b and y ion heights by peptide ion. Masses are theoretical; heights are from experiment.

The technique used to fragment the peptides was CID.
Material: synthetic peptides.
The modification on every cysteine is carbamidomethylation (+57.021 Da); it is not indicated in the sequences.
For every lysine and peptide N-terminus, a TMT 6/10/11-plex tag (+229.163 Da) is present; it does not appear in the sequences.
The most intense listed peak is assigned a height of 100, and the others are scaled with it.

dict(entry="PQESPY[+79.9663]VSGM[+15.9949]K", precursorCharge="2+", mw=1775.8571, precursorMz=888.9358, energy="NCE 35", data=[
    (376.28, 15, "y1"),
    (455.28, 18, "b2"),
    (523.31, 4, "y2"),
    (580.33, 7, "y3"),
    (584.32, 74, "b3"),
    (667.36, 10, "y4"),
    (671.36, 100, "b4"),
    (766.43, 3, "y5"),
    (768.41, 2, "b5"),
    (1009.46, 6, "y6"),
    (1011.44, 3, "b6"),
    (1106.52, 66, "y7"),
    (1110.51, 9, "b7"),
    (1193.55, 47, "y8"),
    (1197.54, 2, "b8"),
    (1254.56, 3, "b9"),
    (1322.59, 3, "y9"),
    (1401.60, 6, "b10")
])

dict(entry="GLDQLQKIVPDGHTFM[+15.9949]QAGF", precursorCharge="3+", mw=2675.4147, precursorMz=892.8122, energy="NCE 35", data=[
    (400.28, 1, "b2"),
    (506.22, 1, "y9(2+)"),
    (515.30, 13, "b3"),
    (569.24, 3, "y5"),
    (612.26, 3, "y11(2+)"),
    (621.38, 10, "b7(2+)"),
    (643.36, 3, "b4"),
    (677.93, 27, "b8(2+)"),
    (716.31, 5, "y6"),
    (718.34, 3, "y13(2+)"),
    (727.46, 100, "b9(2+)"),
    (756.45, 5, "b5"),
    (775.99, 4, "b10(2+)"),
    (817.35, 12, "y7"),
    (833.50, 45, "b11(2+)"),
    (862.01, 21, "b12(2+)"),
    (884.50, 1, "b6"),
    (930.54, 17, "b13(2+)"),
    (954.41, 1, "y8"),
    (961.00, 3, "y15(2+)"),
    (981.06, 8, "b14(2+)"),
    (1011.44, 14, "y9"),
    (1017.54, 3, "y16(2+)"),
    (1054.60, 12, "b15(2+)"),
    (1081.57, 8, "y17(2+)"),
    (1126.46, 1, "y10"),
    (1128.12, 10, "b16(2+)"),
    (1139.08, 4, "y18(2+)"),
    (1192.15, 3, "b17(2+)"),
    (1195.62, 1, "y19(2+)"),
    (1223.52, 30, "y11"),
    (1227.66, 3, "b18(2+)"),
    (1241.76, 1, "b7"),
    (1322.58, 5, "y12"),
    (1354.85, 1, "b8"),
    (1435.67, 1, "y13"),
    (1453.91, 3, "b9")
])

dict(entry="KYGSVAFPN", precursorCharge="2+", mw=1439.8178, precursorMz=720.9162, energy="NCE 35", data=[
    (230.11, 4, "y2"),
    (377.18, 35, "y3"),
    (448.22, 22, "y4"),
    (497.31, 41, "b5(2+)"),
    (532.83, 94, "b6(2+)"),
    (587.43, 9, "b1"),
    (606.36, 1, "b7(2+)"),
    (691.34, 1, "y7"),
    (750.49, 3, "b2"),
    (807.51, 3, "b3"),
    (854.40, 2, "y8"),
    (894.54, 7, "b4"),
    (993.61, 29, "b5"),
    (1064.65, 100, "b6"),
    (1211.72, 2, "b7")
])

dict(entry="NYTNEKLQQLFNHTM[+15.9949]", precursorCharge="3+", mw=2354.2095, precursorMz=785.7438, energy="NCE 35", data=[
    (267.10, 3, "y2"),
    (344.21, 3, "b1"),
    (404.16, 3, "y3"),
    (507.28, 3, "b2"),
    (517.74, 2, "y8(2+)"),
    (518.20, 5, "y4"),
    (574.28, 2, "y9(2+)"),
    (604.84, 10, "b6(2+)"),
    (608.32, 3, "b3"),
    (661.38, 19, "b7(2+)"),
    (665.27, 5, "y5"),
    (722.37, 16, "b4"),
    (725.41, 74, "b8(2+)"),
    (752.91, 47, "y10(2+)"),
    (789.44, 27, "b9(2+)"),
    (817.43, 2, "y11(2+)"),
    (845.98, 58, "b10(2+)"),
    (851.41, 8, "b5"),
    (906.41, 3, "y7"),
    (919.51, 50, "b11(2+)"),
    (924.98, 3, "y13(2+)"),
    (976.54, 100, "b12(2+)"),
    (1045.07, 21, "b13(2+)"),
    (1095.59, 2, "b14(2+)")
])

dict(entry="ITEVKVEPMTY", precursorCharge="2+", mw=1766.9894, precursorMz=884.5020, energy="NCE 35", data=[
    (343.25, 5, "b1"),
    (444.30, 3, "b2"),
    (511.22, 6, "y4"),
    (515.34, 14, "b5(2+)"),
    (564.87, 15, "b6(2+)"),
    (573.34, 9, "b3"),
    (598.33, 2, "y8(2+)"),
    (629.39, 82, "b7(2+)"),
    (640.26, 5, "y5"),
    (672.41, 17, "b4"),
    (677.92, 8, "b8(2+)"),
    (713.38, 1, "y10(2+)"),
    (739.33, 3, "y6"),
    (743.44, 36, "b9(2+)"),
    (793.97, 100, "b10(2+)"),
    (1029.67, 5, "b5"),
    (1096.59, 5, "y7"),
    (1128.74, 8, "b6"),
    (1195.66, 6, "y8"),
    (1257.78, 28, "b7"),
    (1324.70, 2, "y9"),
    (1425.75, 9, "y10")
])

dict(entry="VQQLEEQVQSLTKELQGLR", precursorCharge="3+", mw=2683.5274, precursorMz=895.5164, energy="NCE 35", data=[
    (288.20, 2, "y2"),
    (329.24, 18, "b1"),
    (345.22, 8, "y3"),
    (457.30, 24, "b2"),
    (473.28, 11, "y4"),
    (536.84, 7, "y7(2+)"),
    (585.36, 44, "b3"),
    (586.37, 46, "y5"),
    (587.36, 18, "y8(2+)"),
    (643.90, 13, "y9(2+)"),
    (687.42, 18, "y10(2+)"),
    (698.44, 40, "b4"),
    (715.41, 19, "y6"),
    (751.45, 19, "y11(2+)"),
    (800.98, 21, "y12(2+)"),
    (827.48, 63, "b5"),
    (865.01, 44, "y13(2+)"),
    (929.53, 20, "y14(2+)"),
    (956.53, 37, "b6"),
    (985.57, 29, "b13(2+)"),
    (994.05, 40, "y15(2+)"),
    (1050.60, 100, "y16(2+)"),
    (1072.67, 16, "y7"),
    (1084.58, 46, "b7"),
    (1106.63, 40, "b15(2+)"),
    (1114.63, 23, "y17(2+)"),
    (1170.66, 76, "b16(2+)"),
    (1173.72, 26, "y8"),
    (1178.66, 53, "y18(2+)"),
    (1183.65, 36, "b8"),
    (1199.17, 25, "b17(2+)"),
    (1255.72, 46, "b18(2+)"),
    (1286.80, 13, "y9"),
    (1311.71, 12, "b9"),
    (1373.83, 24, "y10"),
    (1398.74, 3, "b10"),
    (1501.89, 15, "y11"),
    (1511.83, 1, "b11"),
    (1600.96, 4, "y12"),
    (1612.87, 2, "b12"),
    (1729.02, 2, "y13"),
    (1858.06, 2, "y14"),
    (1987.10, 1, "y15")
])

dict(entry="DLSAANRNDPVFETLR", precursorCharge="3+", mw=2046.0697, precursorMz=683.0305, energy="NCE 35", data=[
    (345.20, 3, "b1"),
    (389.25, 3, "y3"),
    (458.28, 1, "b2"),
    (479.27, 2, "b7(2+)"),
    (518.29, 1, "y4"),
    (536.29, 2, "b8(2+)"),
    (545.31, 3, "b3"),
    (593.80, 100, "b9(2+)"),
    (616.35, 3, "b4"),
    (642.33, 1, "b10(2+)"),
    (665.36, 3, "y5"),
    (687.39, 1, "b5"),
    (691.86, 3, "b11(2+)"),
    (751.89, 2, "y13(2+)"),
    (764.43, 1, "y6"),
    (765.40, 4, "b12(2+)"),
    (795.41, 2, "y14(2+)"),
    (801.43, 2, "b6"),
    (829.92, 5, "b13(2+)"),
    (851.95, 6, "y15(2+)"),
    (861.48, 59, "y7"),
    (880.44, 4, "b14(2+)"),
    (936.99, 3, "b15(2+)"),
    (1090.55, 1, "y9")
])

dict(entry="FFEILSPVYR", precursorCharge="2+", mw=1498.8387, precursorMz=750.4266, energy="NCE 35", data=[
    (338.18, 4, "y2"),
    (377.24, 41, "b1"),
    (524.31, 24, "b2"),
    (534.30, 28, "y4"),
    (621.34, 42, "y5"),
    (653.35, 96, "b3"),
    (734.42, 45, "y6"),
    (766.43, 52, "b4"),
    (847.50, 81, "y7"),
    (879.52, 65, "b5"),
    (966.55, 77, "b6"),
    (976.55, 44, "y8"),
    (1063.60, 2, "b7"),
    (1123.61, 100, "y9"),
    (1162.67, 37, "b8"),
    (1325.73, 22, "b9")
])

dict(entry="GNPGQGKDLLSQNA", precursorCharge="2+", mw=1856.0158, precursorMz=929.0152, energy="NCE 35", data=[
    (287.19, 1, "b1"),
    (401.23, 15, "b2"),
    (419.19, 1, "y4"),
    (498.29, 3, "b3"),
    (549.33, 4, "b7(2+)"),
    (555.31, 9, "b4"),
    (606.84, 96, "b8(2+)"),
    (645.36, 2, "y6"),
    (663.38, 29, "b9(2+)"),
    (683.37, 12, "b5"),
    (719.92, 46, "b10(2+)"),
    (728.90, 9, "y12(2+)"),
    (740.39, 4, "b6"),
    (760.38, 1, "y7"),
    (763.44, 12, "b11(2+)"),
    (827.47, 32, "b12(2+)"),
    (884.49, 100, "b13(2+)"),
    (1097.65, 5, "b7"),
    (1117.64, 3, "y8"),
    (1174.66, 10, "y9"),
    (1212.67, 19, "b8"),
    (1302.72, 1, "y10"),
    (1325.76, 3, "b9"),
    (1359.74, 2, "y11"),
    (1438.84, 8, "b10"),
    (1456.80, 18, "y12"),
    (1525.87, 2, "b11"),
    (1570.84, 1, "y13")
])